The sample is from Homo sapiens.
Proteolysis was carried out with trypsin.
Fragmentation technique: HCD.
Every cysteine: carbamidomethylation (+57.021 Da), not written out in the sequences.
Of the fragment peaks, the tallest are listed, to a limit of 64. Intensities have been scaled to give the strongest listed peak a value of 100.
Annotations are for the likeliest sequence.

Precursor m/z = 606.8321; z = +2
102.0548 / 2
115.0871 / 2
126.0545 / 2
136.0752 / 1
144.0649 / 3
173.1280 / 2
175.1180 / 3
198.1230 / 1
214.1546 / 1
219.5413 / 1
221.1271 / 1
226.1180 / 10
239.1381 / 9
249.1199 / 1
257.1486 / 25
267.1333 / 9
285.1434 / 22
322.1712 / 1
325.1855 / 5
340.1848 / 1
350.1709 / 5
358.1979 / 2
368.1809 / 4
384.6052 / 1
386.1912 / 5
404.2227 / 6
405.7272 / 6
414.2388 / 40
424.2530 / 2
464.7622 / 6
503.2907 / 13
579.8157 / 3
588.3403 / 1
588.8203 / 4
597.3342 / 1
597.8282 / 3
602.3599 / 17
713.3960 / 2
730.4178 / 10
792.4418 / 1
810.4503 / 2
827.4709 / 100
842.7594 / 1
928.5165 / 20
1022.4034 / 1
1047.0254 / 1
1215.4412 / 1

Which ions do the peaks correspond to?
- y1+, 175.1180
- y4+, 404.2227
- y5+, 503.2907
- y6+, 602.3599
- y7+, 730.4178
- y8+, 827.4709
- y8++, 414.2388
- y9+, 928.5165
- y9++, 464.7622
- b2+, 285.1434
- b3+, 386.1912
- y7-NH3+, 713.3960
- y8-NH3+, 810.4503
- y8-NH3++, 405.7272
- b2-H2O+, 267.1333
- b3-H2O+, 368.1809
- a1+, 144.0649
- a2+, 257.1486
- a3+, 358.1979
- precursor-H2O++, 597.8282
- internal PQ-CO, 198.1230
- internal PQ, 226.1180
- internal PQV, 325.1855
- internal PQVV, 424.2530
- E immonium, 102.0548

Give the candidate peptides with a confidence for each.
#1 (+42.01)-ELTPQVVSAAR 99%

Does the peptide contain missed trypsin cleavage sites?
No site was missed.

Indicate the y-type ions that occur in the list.
y1, y4, y5, y6, y7, y8 and y9.

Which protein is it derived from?
Vinculin (VCL, P18206), residues 670 to 680.

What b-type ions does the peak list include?
b2 and b3.